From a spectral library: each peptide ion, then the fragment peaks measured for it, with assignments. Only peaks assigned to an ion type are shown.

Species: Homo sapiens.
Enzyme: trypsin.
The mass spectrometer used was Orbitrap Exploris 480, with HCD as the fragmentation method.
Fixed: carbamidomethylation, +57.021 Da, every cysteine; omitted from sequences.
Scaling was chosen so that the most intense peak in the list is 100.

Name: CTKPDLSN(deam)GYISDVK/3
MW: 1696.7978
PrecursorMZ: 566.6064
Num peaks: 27
129.102 46 y1-H2O
130.086 11 y1-NH3
133.043 10 a1
136.075 100 imm. Y
147.113 23 y1
173.129 10 internal LS-CO
201.123 10 internal LS
203.066 11 internal SN(deam)
234.091 10 a2
246.180 52 y2
262.084 12 b2
301.635 16 b5^2+
326.171 14 internal PDL
344.178 41 y3-NH3
448.239 76 y4
492.239 13 y9^2+
561.325 81 y5
602.255 38 b5
698.324 15 b6-NH3
715.346 33 b6
724.389 40 y6
781.407 51 y7
784.366 15 b7-H2O
802.375 12 b7
896.428 89 y8
974.432 11 b9
983.466 23 y9
Confidence: confident, 99%

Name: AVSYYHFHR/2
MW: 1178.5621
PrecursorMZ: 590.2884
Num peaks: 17
110.072 16 imm. H
136.076 42 imm. Y
143.117 73 a2
171.112 46 b2
175.118 36 y1
240.134 18 b3-H2O
258.144 32 b3
298.656 15 y4^2+
312.176 17 y2
380.187 12 y5^2+
459.246 40 y3
505.235 73 y7^2+
554.765 21 y8^2+
596.301 69 y4
759.365 61 y5
922.437 22 y6
1009.464 100 y7
Confidence: confident, 99%